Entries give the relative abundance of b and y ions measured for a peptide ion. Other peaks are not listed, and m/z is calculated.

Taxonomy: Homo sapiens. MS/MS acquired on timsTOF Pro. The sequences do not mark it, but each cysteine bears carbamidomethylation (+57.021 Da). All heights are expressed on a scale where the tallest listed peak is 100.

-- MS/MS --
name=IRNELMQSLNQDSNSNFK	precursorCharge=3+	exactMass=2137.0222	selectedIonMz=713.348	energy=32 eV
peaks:
294.181/31 = y(2)
408.224/64 = y(3)
486.750/100 = b(8)^2
513.278/67 = b(4)
543.292/36 = b(9)^2
609.299/38 = y(5)
626.362/56 = b(5)
696.331/48 = y(6)
757.403/40 = b(6)
811.358/73 = y(7)
813.383/33 = y(14)^2
885.461/38 = b(7)
939.417/62 = y(8)
972.493/50 = b(8)
1053.460/52 = y(9)
1442.706/32 = b(12)

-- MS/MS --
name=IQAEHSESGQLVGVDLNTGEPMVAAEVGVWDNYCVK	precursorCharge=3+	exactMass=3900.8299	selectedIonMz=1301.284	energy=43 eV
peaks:
406.212/72 = y(3)
795.363/50 = b(7)
798.345/73 = y(6)
984.424/100 = y(7)
1067.475/61 = b(10)
1140.514/7 = y(9)
1180.559/56 = b(11)
1239.583/43 = y(10)
1283.601/16 = y(23)^2
1381.669/69 = b(27)^2
1439.662/61 = y(12)

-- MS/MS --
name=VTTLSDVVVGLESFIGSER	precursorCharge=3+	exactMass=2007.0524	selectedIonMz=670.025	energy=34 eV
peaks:
448.215/78 = y(4)
561.299/58 = y(5)
617.314/57 = b(6)
708.367/52 = y(6)
716.383/60 = b(7)
795.400/90 = y(7)
797.410/100 = y(15)^2
815.451/87 = b(8)
1037.526/27 = y(9)
1094.548/41 = y(10)

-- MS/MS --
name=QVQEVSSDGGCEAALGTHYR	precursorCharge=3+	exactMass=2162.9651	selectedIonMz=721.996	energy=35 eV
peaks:
338.182/47 = y(2)
409.219/76 = y(7)^2
576.289/100 = y(4)
633.310/69 = y(5)
646.296/86 = y(12)^2
703.810/90 = y(13)^2
746.394/92 = y(6)
747.326/69 = y(14)^2
790.842/69 = y(15)^2
817.432/47 = y(7)
888.469/54 = y(8)
1018.461/75 = y(19)^2
1234.563/53 = y(11)

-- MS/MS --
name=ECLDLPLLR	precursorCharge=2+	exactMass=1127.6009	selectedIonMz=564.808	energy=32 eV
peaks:
290.081/43 = b(2)
403.165/36 = b(3)
498.340/40 = y(4)
518.192/39 = b(4)
611.424/90 = y(5)
726.451/100 = y(6)
728.328/3 = b(6)
839.535/57 = y(7)
841.412/28 = b(7)
999.566/22 = y(8)

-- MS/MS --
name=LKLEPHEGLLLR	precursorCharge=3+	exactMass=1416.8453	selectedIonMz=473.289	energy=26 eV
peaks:
288.203/4 = y(2)
355.270/44 = b(3)
401.287/26 = y(3)
419.251/99 = y(7)^2
424.237/22 = b(7)^2
467.777/98 = y(8)^2
571.393/97 = y(5)
588.840/100 = y(10)^2
652.888/63 = y(11)^2
700.435/89 = y(6)
837.494/33 = y(7)
934.547/29 = y(8)
1063.589/28 = y(9)

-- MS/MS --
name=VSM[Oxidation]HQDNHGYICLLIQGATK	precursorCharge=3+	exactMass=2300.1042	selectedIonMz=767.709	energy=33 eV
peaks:
483.198/82 = b(8)^2
504.278/23 = y(5)
593.241/90 = b(10)^2
649.783/72 = b(11)^2
668.868/70 = y(12)^2
729.798/100 = b(12)^2
730.446/67 = y(7)
828.331/51 = b(7)
843.530/90 = y(8)
915.962/86 = y(16)^2
965.389/85 = b(8)
1003.560/46 = y(9)
1022.411/61 = b(9)
1116.645/36 = y(10)
1336.729/26 = y(12)

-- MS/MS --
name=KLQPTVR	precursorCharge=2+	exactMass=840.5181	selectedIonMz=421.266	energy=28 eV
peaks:
274.187/44 = y(2)
370.245/71 = b(3)
375.235/61 = y(3)
472.288/100 = y(4)
568.345/47 = b(5)
600.346/76 = y(5)
713.430/82 = y(6)

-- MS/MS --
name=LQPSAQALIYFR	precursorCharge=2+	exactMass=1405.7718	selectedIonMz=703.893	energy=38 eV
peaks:
242.150/36 = b(2)
485.251/44 = y(3)
598.335/81 = y(4)
696.367/99 = b(7)
711.419/100 = y(5)
809.452/50 = b(8)
922.536/15 = b(9)